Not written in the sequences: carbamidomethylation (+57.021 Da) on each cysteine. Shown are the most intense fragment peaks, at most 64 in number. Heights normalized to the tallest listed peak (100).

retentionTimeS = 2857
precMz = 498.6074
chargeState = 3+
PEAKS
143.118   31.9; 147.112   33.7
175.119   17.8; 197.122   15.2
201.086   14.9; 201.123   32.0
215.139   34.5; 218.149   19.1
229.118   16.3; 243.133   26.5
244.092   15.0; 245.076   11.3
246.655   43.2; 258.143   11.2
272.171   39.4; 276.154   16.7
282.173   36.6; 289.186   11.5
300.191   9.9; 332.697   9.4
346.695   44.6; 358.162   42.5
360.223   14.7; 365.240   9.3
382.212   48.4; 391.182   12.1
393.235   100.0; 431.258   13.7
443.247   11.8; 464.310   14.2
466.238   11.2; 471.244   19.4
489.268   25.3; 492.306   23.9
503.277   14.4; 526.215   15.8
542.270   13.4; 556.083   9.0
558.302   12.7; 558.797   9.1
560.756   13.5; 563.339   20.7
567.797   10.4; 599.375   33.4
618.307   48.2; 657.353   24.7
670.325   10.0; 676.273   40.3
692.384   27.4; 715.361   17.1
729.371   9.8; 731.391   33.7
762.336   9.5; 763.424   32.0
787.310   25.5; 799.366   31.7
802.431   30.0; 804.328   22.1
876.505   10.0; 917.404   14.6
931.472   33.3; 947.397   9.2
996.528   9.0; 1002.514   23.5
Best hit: RVHVAEALEEAAAK
Certainty: 0.99
Formula: C64H108N20O21
Theoretical neutral mass: 1492.7998 Da
Mass error: +0.4 ppm
Explained intensity: 59%
Species: Homo sapiens
Explained peaks: 393.235: b3 | 382.212: b7²⁺ | 618.307: y6 | 346.695: b6²⁺ | 246.655: b4²⁺ | 282.173: b5²⁺ | 215.139: LE-CO internal | 731.391: y7 | 147.112: y1 | 931.472: y9 | 763.424: b7 | 201.123: y2-NH3 | 802.431: y8 | 692.384: b6 | 243.133: LE internal | 489.268: y5 | 492.306: b4 | 1002.514: y10 | 563.339: b5 | 218.149: y2 | 197.122: b3²⁺ | 201.086: AE internal | 360.223: y4 | 503.277: b9²⁺ | 464.310: a4 | 289.186: y3 | 466.238: y9²⁺ | 567.797: b10²⁺ | 876.505: b8 | 365.240: a3 | 558.797: b10-H2O²⁺

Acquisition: The sample comes from Homo sapiens. Sample conditions: strain: NB4; material: cells; medium: RPMI-1640; method: label-free nanoLC-MS/MS, Q Exactive, Top10 HCD. Proteolysis was carried out with trypsin. Tandem mass spectra were obtained by HCD.